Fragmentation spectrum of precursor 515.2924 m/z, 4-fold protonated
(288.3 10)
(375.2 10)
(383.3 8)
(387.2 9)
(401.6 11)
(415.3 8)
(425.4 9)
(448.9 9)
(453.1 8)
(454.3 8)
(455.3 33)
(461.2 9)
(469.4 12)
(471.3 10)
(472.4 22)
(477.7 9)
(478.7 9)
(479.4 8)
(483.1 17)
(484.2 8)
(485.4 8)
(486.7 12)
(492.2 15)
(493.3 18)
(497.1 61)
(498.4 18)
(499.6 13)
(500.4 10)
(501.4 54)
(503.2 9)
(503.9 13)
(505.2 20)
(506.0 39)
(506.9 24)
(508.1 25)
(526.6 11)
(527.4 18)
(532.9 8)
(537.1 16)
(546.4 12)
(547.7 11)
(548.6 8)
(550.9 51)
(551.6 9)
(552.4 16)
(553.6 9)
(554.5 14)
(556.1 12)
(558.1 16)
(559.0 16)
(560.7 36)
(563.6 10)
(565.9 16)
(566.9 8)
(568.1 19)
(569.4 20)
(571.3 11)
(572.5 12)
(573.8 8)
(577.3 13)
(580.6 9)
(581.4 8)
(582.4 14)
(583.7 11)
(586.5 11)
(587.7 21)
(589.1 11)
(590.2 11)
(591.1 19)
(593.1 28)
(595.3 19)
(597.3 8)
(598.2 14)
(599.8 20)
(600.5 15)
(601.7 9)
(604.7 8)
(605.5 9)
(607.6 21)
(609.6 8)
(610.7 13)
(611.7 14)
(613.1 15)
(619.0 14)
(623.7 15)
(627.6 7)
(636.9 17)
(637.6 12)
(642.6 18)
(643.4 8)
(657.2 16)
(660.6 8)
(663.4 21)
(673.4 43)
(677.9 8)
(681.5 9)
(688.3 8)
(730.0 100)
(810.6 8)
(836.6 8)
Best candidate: VKLYDYYKSGQIVNVLR, almost certain
Molecular formula: C96H152N24O26
Monoisotopic mass: 2057.1310 Da
Share of listed intensity explained: 16%
Backbone bonds with an ion: 7 of 16
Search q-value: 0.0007
Measured neutral mass: 2057.140 Da
Residues the ladder does not order: V1-K8, S9-G10, L16-R17
Peak identities:
288.3 → y2
387.2 → y3
493.3 → y9++
501.4 → y4
609.6 → b10++
673.4 → b11++
730.0 → b12++
836.6 → b14++

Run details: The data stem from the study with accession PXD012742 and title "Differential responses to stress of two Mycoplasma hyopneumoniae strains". The study covers Mesomycoplasma hyopneumoniae J and Mesomycoplasma hyopneumoniae 7448. Experimental condition: strain: 7448; treatment: control (no stress). Cleavage enzyme: trypsin. Instrument: LTQ Orbitrap Elite, CID. Fragment m/z values are accurate only to about 0.5.